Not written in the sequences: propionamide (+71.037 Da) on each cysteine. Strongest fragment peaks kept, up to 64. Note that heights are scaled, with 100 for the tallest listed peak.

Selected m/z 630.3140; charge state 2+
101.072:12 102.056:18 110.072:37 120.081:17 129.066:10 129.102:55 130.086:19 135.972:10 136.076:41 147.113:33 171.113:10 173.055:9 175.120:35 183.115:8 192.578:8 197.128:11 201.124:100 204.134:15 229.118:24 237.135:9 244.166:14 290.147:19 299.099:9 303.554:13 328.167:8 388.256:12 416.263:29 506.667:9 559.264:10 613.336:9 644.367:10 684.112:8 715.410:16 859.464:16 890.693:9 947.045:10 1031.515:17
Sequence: DLGDGSAGAQALGK
Match probability: 0.99
Could also be: n/a
Modifications: none
Monoisotopic mass: 1258.6153 Da
Precursor error: -1.5 ppm
Matched intensity: 47%
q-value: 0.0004
Protein match: Kinesin family member 13B (KIF13B, A0A3Q1NM85)
Species: Bos taurus
Precursor neutral mass: 1258.613 Da
Peak annotations: 147.113: y1, 204.134: y2, 388.256: y4, 644.367: y7, 715.410: y8, 859.464: y10, 1031.515: y12, 229.118: b2, 129.102: y1-H2O, 130.086: y1-NH3, 201.124: a2, 101.072: immonium Q

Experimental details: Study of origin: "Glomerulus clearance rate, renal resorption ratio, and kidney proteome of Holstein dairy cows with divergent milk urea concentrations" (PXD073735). The sample comes from Bos taurus. The study asks why Holstein dairy cows with high milk urea concentrations have lower renal clearance of urea, uric acid and creatinine. It compares renal clearance and the kidney cortex and medulla proteome of 9 high-milk-urea cows with 9 low-milk-urea cows kept on the same diet. Sample conditions: strain: German Holstein; material: kidney cortex and medulla; medium: total mixed ration, 15% crude protein. Enzyme used for proteolysis: trypsin. Source instrument: Q Exactive HF.